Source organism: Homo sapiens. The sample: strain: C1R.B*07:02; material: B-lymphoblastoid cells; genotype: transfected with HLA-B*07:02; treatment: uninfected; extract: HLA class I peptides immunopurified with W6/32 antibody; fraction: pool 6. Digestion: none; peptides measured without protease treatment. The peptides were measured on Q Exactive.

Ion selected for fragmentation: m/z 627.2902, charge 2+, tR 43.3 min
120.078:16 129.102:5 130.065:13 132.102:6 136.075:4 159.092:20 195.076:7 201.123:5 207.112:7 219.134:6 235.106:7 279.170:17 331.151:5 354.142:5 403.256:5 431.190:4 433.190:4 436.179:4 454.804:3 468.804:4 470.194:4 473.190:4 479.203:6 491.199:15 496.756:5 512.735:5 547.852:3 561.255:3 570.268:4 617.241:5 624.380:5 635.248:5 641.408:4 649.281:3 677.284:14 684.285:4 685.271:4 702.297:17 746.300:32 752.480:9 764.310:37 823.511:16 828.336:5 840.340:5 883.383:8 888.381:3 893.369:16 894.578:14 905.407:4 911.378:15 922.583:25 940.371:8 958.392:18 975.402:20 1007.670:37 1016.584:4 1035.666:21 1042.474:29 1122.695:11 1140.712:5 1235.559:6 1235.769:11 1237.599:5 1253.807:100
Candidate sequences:
1. NPHTDHWSFL - 99%
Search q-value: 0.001
Organism: Homo sapiens
Observed mass: 1252.566 Da
Annotation: y8 1042.474, imm(W) 159.092, b8 975.402, b8-NH3 958.392, b6 702.297, y2 279.170, imm(F) 120.078, int(HTDH) 491.199, b2-NH3 195.076, b8-H2O 2+ 479.203, y1 132.102, b3-H2O 331.151, int(HTD) 354.142, y8-H2O 2+ 512.735, b4-NH3 433.190, b7-NH3 2+ 436.179, b6-NH3 685.271, y7 905.407, b6-H2O 684.285, y9 2+ 570.268, y9-H2O 2+ 561.255, b7 888.381
Likely interfering peptide: RPVGLTKAVLSL (2+), giving y2 219.134, b6 624.380, b7 752.480, b8 823.511, b9 922.583, b10 1035.666, b11 1122.695